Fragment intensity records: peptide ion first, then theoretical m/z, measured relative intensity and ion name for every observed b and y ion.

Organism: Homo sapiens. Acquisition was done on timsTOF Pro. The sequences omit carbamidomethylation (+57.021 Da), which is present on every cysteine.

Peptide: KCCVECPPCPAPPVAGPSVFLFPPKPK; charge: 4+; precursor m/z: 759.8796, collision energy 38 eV
picco 469.313: 53 <y4> / picco 548.232: 48 <b4> / picco 566.366: 76 <y5> / picco 677.275: 47 <b5> / picco 790.964: 40 <y15^2+> /
picco 826.519: 29 <y7> / picco 837.305: 40 <b6> / picco 839.490: 100 <y16^2+> / picco 973.587: 55 <y8> / picco 1191.441: 7 <b9> /
picco 1245.140: 6 <y23^2+> / picco 1256.740: 27 <y11>

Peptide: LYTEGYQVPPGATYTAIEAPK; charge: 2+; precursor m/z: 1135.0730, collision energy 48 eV
picco 277.155: 53 <b2> / picco 729.414: 75 <y7> / picco 855.388: 62 <b7> / picco 954.457: 100 <b8> / picco 1051.510: 29 <b9> /
picco 1064.562: 64 <y10> / picco 1121.584: 31 <y11> / picco 1218.636: 68 <y12> / picco 1315.689: 92 <y13>

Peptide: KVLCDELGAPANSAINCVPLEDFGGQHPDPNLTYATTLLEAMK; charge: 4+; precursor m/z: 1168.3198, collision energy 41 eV
picco 827.417: 28 <b16^2+> / picco 858.439: 100 <b7> / picco 907.432: 86 <b17^2+> / picco 956.966: 100 <b18^2+> / picco 957.985: 86 <y17^2+> /
picco 986.498: 75 <b9> / picco 1268.630: 55 <b12> / picco 1355.662: 47 <b13> / picco 1379.673: 12 <y25^2+>

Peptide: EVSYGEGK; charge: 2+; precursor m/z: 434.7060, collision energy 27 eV
picco 204.134: 62 <y2> / picco 390.198: 66 <y4> / picco 553.262: 100 <y5> / picco 640.294: 66 <y6> / picco 722.299: 45 <b7> /
picco 739.362: 59 <y7>

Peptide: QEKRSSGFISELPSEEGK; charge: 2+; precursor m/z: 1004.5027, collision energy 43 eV
picco 462.219: 60 <y4> / picco 549.251: 70 <y5> / picco 629.337: 63 <b5> / picco 716.369: 100 <b6> / picco 888.431: 41 <y8> /
picco 975.463: 75 <y9> / picco 1379.669: 65 <y13>

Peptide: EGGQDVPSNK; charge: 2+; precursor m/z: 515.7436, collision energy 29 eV
picco 445.241: 100 <y4> / picco 544.309: 49 <y5> / picco 659.336: 31 <y6> / picco 770.332: 43 <b8> / picco 787.394: 31 <y7> /
picco 844.416: 37 <y8> / picco 901.437: 37 <y9>

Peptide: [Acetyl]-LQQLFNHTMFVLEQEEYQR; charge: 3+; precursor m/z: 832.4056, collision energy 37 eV
picco 466.241: 64 <y3> / picco 595.283: 71 <y4> / picco 724.326: 99 <y5> / picco 852.385: 84 <y6> / picco 950.967: 94 <b15^2+> /
picco 981.427: 100 <y7> / picco 1094.511: 54 <y8> / picco 1401.698: 72 <b11>

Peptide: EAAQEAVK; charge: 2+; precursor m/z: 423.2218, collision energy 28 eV
picco 246.181: 58 <y2> / picco 317.218: 33 <y3> / picco 400.183: 65 <b4> / picco 446.261: 53 <y4> / picco 574.320: 100 <y5> /
picco 645.357: 96 <y6> / picco 716.394: 42 <y7>

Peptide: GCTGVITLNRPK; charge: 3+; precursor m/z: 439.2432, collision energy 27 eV
picco 400.267: 49 <y3> / picco 421.266: 45 <y7^2+> / picco 514.310: 96 <y4> / picco 627.394: 54 <y5> / picco 728.441: 100 <y6> /
picco 841.525: 21 <y7> / picco 997.615: 40 <y9>

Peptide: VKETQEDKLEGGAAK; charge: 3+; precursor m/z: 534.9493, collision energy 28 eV
picco 357.213: 23 <b3> / picco 403.230: 43 <y5> / picco 532.273: 92 <y6> / picco 536.288: 46 <b9^2+> / picco 573.293: 25 <y11^2+> /
picco 623.817: 67 <y12^2+> / picco 645.357: 100 <y7> / picco 688.339: 61 <y13^2+> / picco 715.362: 43 <b6> / picco 752.386: 43 <y14^2+> /
picco 773.452: 30 <y8> / picco 830.389: 36 <b7> / picco 888.479: 44 <y9> / picco 958.484: 22 <b8> / picco 1017.521: 49 <y10> /
picco 1145.580: 16 <y11>

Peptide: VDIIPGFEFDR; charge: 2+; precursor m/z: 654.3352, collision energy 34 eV
picco 215.103: 18 <b2> / picco 328.187: 36 <b3> / picco 437.214: 14 <y3> / picco 566.257: 21 <y4> / picco 770.347: 50 <y6> /
picco 867.400: 100 <y7> / picco 980.484: 31 <y8> / picco 1208.595: 2 <y10>

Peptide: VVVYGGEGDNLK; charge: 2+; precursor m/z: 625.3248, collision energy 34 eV
picco 298.213: 45 <b3> / picco 374.240: 50 <y3> / picco 461.276: 77 <b4> / picco 489.267: 51 <y4> / picco 518.297: 41 <b5> /
picco 546.288: 38 <y5> / picco 675.331: 49 <y6> / picco 732.352: 58 <y7> / picco 789.374: 100 <y8> / picco 952.437: 49 <y9> /
picco 1051.505: 49 <y10>

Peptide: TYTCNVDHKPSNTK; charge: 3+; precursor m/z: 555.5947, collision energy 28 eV
picco 248.160: 14 <y2> / picco 265.118: 9 <b2> / picco 362.203: 3 <y3> / picco 366.166: 6 <b3> / picco 406.225: 17 <y7^2+> /
picco 449.235: 3 <y4> / picco 463.738: 7 <y8^2+> / picco 513.272: 1 <y9^2+> / picco 526.197: 2 <b4> / picco 546.288: 45 <y5> /
picco 560.248: 3 <b9^2+> / picco 570.294: 22 <y10^2+> / picco 640.240: 13 <b5> / picco 650.309: 28 <y11^2+> / picco 674.383: 22 <y6> /
picco 700.833: 100 <y12^2+> / picco 739.308: 3 <b6> / picco 759.836: 6 <b13^2+> / picco 782.365: 16 <y13^2+> / picco 811.442: 11 <y7> /
picco 854.335: 2 <b7> / picco 926.469: 20 <y8> / picco 1025.537: 4 <y9> / picco 1139.580: 5 <y10> / picco 1299.611: 3 <y11>